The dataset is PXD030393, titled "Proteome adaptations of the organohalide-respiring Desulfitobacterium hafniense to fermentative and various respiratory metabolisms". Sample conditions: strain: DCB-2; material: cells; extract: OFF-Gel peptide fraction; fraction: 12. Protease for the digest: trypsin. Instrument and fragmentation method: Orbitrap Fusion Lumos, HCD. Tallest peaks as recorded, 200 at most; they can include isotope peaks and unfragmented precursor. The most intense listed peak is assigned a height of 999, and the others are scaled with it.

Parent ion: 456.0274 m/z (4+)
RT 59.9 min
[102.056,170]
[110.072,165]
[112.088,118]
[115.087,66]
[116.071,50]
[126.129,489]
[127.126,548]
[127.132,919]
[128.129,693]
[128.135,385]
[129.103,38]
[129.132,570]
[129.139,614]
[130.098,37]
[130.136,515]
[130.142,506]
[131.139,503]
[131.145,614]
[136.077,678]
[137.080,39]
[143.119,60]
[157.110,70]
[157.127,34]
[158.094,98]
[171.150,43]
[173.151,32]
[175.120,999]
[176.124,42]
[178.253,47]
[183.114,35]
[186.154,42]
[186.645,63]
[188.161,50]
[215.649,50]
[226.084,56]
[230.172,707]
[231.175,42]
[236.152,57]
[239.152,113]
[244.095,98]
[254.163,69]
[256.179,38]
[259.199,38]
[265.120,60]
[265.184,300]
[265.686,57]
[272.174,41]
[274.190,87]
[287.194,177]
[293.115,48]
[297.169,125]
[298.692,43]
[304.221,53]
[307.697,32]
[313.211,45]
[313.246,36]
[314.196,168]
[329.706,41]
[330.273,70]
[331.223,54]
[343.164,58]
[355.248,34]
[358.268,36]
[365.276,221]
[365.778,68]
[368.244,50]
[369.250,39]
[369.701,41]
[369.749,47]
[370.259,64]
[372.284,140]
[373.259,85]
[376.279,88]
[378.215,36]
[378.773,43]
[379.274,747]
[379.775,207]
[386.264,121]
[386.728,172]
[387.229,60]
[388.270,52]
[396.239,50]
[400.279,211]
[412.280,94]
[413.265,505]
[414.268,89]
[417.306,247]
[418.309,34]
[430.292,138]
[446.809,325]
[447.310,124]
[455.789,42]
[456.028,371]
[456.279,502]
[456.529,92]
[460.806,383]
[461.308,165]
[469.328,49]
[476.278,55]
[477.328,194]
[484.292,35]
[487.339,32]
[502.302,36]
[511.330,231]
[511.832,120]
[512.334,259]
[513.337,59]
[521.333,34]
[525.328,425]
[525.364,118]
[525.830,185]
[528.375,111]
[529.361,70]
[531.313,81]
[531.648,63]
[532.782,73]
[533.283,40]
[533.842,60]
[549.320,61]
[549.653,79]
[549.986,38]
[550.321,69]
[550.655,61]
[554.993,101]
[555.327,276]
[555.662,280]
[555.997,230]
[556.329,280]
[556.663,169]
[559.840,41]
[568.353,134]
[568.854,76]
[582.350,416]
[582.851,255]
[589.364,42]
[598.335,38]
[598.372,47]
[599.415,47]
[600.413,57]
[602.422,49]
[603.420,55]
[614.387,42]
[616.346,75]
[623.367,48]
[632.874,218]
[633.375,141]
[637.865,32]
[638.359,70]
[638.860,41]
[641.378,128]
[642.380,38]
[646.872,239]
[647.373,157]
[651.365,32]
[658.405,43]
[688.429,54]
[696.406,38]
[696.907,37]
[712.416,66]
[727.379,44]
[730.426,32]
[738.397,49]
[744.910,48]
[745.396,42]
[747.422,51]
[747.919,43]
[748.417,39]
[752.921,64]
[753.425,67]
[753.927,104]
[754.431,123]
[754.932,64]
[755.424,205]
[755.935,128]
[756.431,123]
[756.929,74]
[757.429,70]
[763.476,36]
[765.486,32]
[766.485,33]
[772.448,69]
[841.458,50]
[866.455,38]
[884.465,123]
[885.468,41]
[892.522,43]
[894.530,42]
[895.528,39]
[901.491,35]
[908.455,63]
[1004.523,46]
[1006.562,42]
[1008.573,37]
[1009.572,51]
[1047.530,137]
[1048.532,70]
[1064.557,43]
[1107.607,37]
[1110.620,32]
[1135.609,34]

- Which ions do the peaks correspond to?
  102.06 = imm. E, 112.09 = imm. R-NH3, 126.13 = reporter ion, 127.13 = reporter ion, 127.13 = reporter ion, 128.13 = reporter ion, 128.14 = reporter ion, 129.13 = reporter ion, 129.14 = reporter ion, 130.14 = reporter ion, 130.14 = reporter ion, 131.14 = reporter ion, 131.15 = reporter ion, 136.08 = imm. Y, 137.08 = imm. Y 13C, 157.11 = y1-H2O, 158.09 = y1-NH3, 175.12 = y1, 176.12 = y1 13C, 215.65 = y3++, 226.08 = internal-EN-H2O, 230.17 = tag ion, 231.18 = tag ion 13C, 244.10 = internal-EN, 256.18 = internal-VR, 259.20 = a1, 265.12 = internal-YE-CO, 265.18 = y4++, 265.69 = y4++ 13C, 287.19 = b1, 293.12 = internal-YE, 313.21 = y2-H2O, 314.20 = y2-NH3, 329.71 = y5++, 331.22 = y2, 343.16 = internal-NEV, 355.25 = internal-VVR, 372.28 = a2, 378.22 = y6-NH3++, 379.27 = b3++, 379.78 = b3++ 13C, 386.73 = y6++, 387.23 = y6++ 13C, 400.28 = b2, 412.28 = y3-H2O, 413.27 = y3-NH3, 414.27 = y3-NH3 13C, 430.29 = y3, 456.03 = parent++++, 456.28 = parent++++ 13C, 456.53 = parent++++ 13C2, 460.81 = b4++, 461.31 = b4++ 13C, 484.29 = internal-EVVR, 512.33 = y4-NH3, 513.34 = y4-NH3 13C, 521.33 = internal-K[TMT6plex]Y, 525.33 = b5++, 525.83 = b5++ 13C, 529.36 = y4, 532.78 = y8++, 533.28 = y8++ 13C, 582.35 = b6++, 582.85 = b6++ 13C, 637.87 = b7-H2O++, 638.36 = b7-NH3++, 638.86 = b7-NH3++ 13C, 641.38 = y5-NH3, 642.38 = y5-NH3 13C, 646.87 = b7++, 647.37 = b7++ 13C, 658.41 = y5, 696.41 = b8++, 696.91 = b8++ 13C, 754.43 = y6-H2O, 755.42 = y6-NH3, 756.43 = y6-NH3 13C, 757.43 = y6-NH3 13C2, 772.45 = y6, 884.47 = y7-NH3, 885.47 = y7-NH3 13C, 901.49 = y7, 1047.53 = y8-NH3, 1048.53 = y8-NH3 13C, 1064.56 = y8

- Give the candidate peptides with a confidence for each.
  {"[TMT6plex]-GIK[TMT6plex]YENEVVRR": "very strong, 99%"}

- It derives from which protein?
  Large ribosomal subunit protein uL6 (rplF, B8G1Y1), residues 161 to 171.

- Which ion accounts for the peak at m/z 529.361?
  m/z 529.361 is identified as y4, representing the last 4 residues (VVRR), charge 1+.